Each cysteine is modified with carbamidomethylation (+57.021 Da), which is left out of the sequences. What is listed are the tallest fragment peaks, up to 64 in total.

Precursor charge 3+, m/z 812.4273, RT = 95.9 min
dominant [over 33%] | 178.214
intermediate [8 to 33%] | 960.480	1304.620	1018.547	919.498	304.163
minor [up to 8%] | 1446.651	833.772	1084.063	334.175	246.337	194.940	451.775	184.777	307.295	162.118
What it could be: {"VAHALAEGLGVIACIGEK[GG]LDER": "60%", "other": "40%"}
Assignments:
304.163 y2
919.498 b10
960.480 y7
1304.620 y10

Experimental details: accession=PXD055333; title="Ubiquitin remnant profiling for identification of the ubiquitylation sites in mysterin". The sample material stems from Homo sapiens. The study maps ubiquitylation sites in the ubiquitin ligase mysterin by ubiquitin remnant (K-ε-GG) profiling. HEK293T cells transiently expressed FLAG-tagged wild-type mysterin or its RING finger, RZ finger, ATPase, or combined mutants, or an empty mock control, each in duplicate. Proteins were cut into peptides with trypsin. Setup: Orbitrap Fusion Lumos, HCD.